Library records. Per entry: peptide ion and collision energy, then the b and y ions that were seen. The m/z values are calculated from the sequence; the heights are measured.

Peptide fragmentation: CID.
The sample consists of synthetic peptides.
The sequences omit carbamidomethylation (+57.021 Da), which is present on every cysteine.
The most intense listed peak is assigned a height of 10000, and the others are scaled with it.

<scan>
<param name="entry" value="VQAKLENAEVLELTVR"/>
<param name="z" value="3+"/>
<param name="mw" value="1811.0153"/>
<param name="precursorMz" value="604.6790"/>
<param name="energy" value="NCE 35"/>
<mass_to_charge>175.119 228.134 274.187 299.171 365.727 375.235 392.222 415.261 427.266 479.782 488.319 492.261 515.301 540.350 541.796 572.322 598.338 617.362 636.843 662.859 669.393 693.385 719.401 730.446 757.433 769.925 783.436 792.951 819.459 829.514 854.473 856.981 958.557 983.516 1082.584 1195.668</mass_to_charge>
<rel>200 700 2000 500 1000 4399 200 1000 1000 400 5098 4099 300 900 10000 600 600 8198 100 5801 1100 300 4199 8999 1100 3000 700 4800 1000 2900 800 500 600 2100 1500 200</rel>
<annotation>"y1" "b2" "y2" "b3" "y6^2" "y3" "b7^2" "y7^2" "b4" "y8^2" "y4" "b9^2" "y9^2" "b5" "b10^2" "y10^2" "b11^2" "y5" "y11^2" "b12^2" "b6" "y12^2" "b13^2" "y6" "y13^2" "b14^2" "b7" "y14^2" "b15^2" "y7" "b8" "y15^2" "y8" "b9" "b10" "b11"</annotation>
</scan>

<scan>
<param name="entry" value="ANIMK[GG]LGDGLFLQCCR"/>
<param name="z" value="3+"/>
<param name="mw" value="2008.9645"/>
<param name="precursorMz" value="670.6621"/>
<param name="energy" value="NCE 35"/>
<mass_to_charge>299.171 312.123 335.150 336.679 368.665 430.212 442.199 479.245 495.180 498.741 507.755 527.252 564.297 584.766 613.276 623.239 637.832 694.374 736.323 758.403 785.434 790.887 838.418 842.455 856.407 883.391 912.950 918.434 957.482 969.971 996.475 1014.504 1053.497 1127.588 1274.656 1387.740</mass_to_charge>
<rel>1899 600 1100 500 1700 1300 4800 300 6201 400 300 800 1400 1600 4399 10000 1899 1200 6001 3000 2200 6099 900 600 5601 5498 3101 700 500 200 200 500 300 1899 800 200</rel>
<annotation>"b3" "y4^2" "y2" "b5^2" "y5^2" "b4" "y6^2" "b8^2" "y3" "y7^2" "b9^2" "y8^2" "b10^2" "y9^2" "y10^2" "y4" "b11^2" "b12^2" "y5" "b13^2" "b6" "y12^2" "b14^2" "b7" "y13^2" "y6" "y14^2" "b15^2" "b8" "y15^2" "y7" "b9" "y8" "b10" "b11" "b12"</annotation>
</scan>

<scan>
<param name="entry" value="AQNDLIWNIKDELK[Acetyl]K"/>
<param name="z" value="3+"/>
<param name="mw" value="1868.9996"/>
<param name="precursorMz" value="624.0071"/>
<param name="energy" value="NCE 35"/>
<mass_to_charge>200.103 429.173 515.301 542.257 608.340 655.341 664.882 721.424 778.938 835.959</mass_to_charge>
<rel>300 100 300 100 600 100 500 500 500 10000</rel>
<annotation>"b2" "b4" "y8^2" "b5" "y9^2" "b6" "y10^2" "y11^2" "y12^2" "y13^2"</annotation>
</scan>

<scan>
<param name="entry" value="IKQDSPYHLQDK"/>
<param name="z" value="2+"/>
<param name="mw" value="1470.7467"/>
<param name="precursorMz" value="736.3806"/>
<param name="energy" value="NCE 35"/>
<mass_to_charge>242.186 262.140 335.182 370.245 390.198 450.732 485.272 494.248 503.282 541.785 572.304 605.814 615.791 640.341 663.328 669.357 679.839 803.405 832.420 900.457 969.479 987.489 1082.563 1102.516 1210.621 1230.575 1325.648</mass_to_charge>
<rel>1346 1154 192 1538 961 385 4424 577 2886 385 1923 1154 2307 2693 8848 961 2693 769 1346 6538 3845 10000 2500 5190 1923 5386 1538</rel>
<annotation>"b2" "y2" "b6^2" "b3" "y3" "y7^2" "b4" "y8^2" "y4" "b9^2" "b5" "b10^2" "y10^2" "y5" "b11^2" "b6" "y11^2" "y6" "b7" "y7" "b8" "y8" "b9" "y9" "b10" "y10" "b11"</annotation>
</scan>

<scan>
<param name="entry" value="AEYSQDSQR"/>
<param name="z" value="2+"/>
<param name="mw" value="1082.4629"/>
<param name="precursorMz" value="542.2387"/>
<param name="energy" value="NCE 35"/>
<mass_to_charge>175.119 201.087 303.178 364.150 390.210 442.199 451.182 505.237 506.720 579.241 633.295 694.268 720.327 781.300 883.390 909.358</mass_to_charge>
<rel>1200 3000 600 1600 2500 10000 1400 3000 2300 1899 2600 1600 6602 900 8999 600</rel>
<annotation>"y1" "b2" "y2" "b3" "y3" "y7^2" "b4" "y4" "y8^2" "b5" "y5" "b6" "y6" "b7" "y7" "b8"</annotation>
</scan>

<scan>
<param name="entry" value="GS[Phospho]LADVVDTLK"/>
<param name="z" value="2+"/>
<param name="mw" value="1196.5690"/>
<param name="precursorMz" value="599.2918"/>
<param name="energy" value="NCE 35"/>
<mass_to_charge>260.197 338.111 361.245 409.148 430.740 476.271 487.282 524.175 570.781 575.340 623.244 674.408 722.312 789.435 837.339 860.472 938.387 973.556 1051.471</mass_to_charge>
<rel>200 100 600 700 100 3601 400 1400 10000 3999 300 1801 300 3101 300 2500 200 300 300</rel>
<annotation>"y2" "b3" "y3" "b4" "y8^2" "y4" "y9^2" "b5" "y10^2" "y5" "b6" "y6" "b7" "y7" "b8" "y8" "b9" "y9" "b10"</annotation>
</scan>

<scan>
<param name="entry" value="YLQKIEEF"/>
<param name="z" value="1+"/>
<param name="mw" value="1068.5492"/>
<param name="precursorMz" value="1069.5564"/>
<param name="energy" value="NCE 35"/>
<mass_to_charge>405.213 533.308 646.392 665.350 775.435 793.409 904.477</mass_to_charge>
<rel>1200 2000 6299 1700 5400 1100 10000</rel>
<annotation>"b3" "b4" "b5" "y5" "b6" "y6" "b7"</annotation>
</scan>

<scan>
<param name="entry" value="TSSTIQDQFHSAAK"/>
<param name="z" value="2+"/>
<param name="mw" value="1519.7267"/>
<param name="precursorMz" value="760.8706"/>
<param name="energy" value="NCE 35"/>
<mass_to_charge>218.150 289.187 376.219 377.167 452.220 490.251 513.278 516.249 572.791 573.265 618.309 623.315 652.299 660.346 666.831 687.818 710.347 733.336 788.405 861.395 903.432 1008.463 1031.490 1144.575 1145.522 1232.554 1245.622 1303.591 1332.654 1374.628</mass_to_charge>
<rel>100 700 2200 400 300 900 2200 800 700 400 300 2600 500 6201 7002 400 1700 2000 3301 400 7002 300 10000 2000 3501 1300 800 1200 500 1801</rel>
<annotation>"y2" "y3" "y4" "b4" "y8^2" "b5" "y5" "y9^2" "y10^2" "b10^2" "b6" "y11^2" "b12^2" "y6" "y12^2" "b13^2" "y13^2" "b7" "y7" "b8" "y8" "b9" "y9" "y10" "b10" "b11" "y11" "b12" "y12" "b13"</annotation>
</scan>

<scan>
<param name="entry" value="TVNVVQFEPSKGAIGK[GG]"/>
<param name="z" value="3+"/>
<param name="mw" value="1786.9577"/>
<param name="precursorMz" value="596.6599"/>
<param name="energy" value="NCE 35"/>
<mass_to_charge>201.123 261.156 315.166 318.177 414.235 431.261 436.253 500.775 513.303 559.320 574.309 638.338 679.359 687.872 737.407 764.412 788.430 794.428 843.962 871.500 917.473</mass_to_charge>
<rel>700 500 400 200 400 2700 800 400 200 300 500 500 100 3201 1100 400 100 10000 100 400 200</rel>
<annotation>"b2" "y1" "b3" "y2" "b4" "y3" "y8^2" "y9^2" "b5" "y5" "y10^2" "y11^2" "b13^2" "y12^2" "y13^2" "b15^2" "b7" "y14^2" "y15^2" "y8" "b8"</annotation>
</scan>

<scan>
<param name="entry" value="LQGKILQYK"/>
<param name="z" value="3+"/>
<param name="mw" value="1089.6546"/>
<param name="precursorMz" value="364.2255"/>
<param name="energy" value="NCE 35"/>
<mass_to_charge>242.150 310.176 327.221 332.705 425.263 438.235 472.782 489.293 551.319 664.403</mass_to_charge>
<rel>1200 100 200 200 10000 300 100 3799 400 400</rel>
<annotation>"b2" "y2" "b6^2" "y5^2" "y7^2" "y3" "b8^2" "y8^2" "y4" "y5"</annotation>
</scan>

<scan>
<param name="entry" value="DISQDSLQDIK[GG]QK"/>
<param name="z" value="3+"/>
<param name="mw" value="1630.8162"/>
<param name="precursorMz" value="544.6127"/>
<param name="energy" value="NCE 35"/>
<mass_to_charge>229.118 517.309 594.815 658.844 702.360 745.420</mass_to_charge>
<rel>600 200 300 400 10000 100</rel>
<annotation>"b2" "y3" "y9^2" "y10^2" "y11^2" "y5"</annotation>
</scan>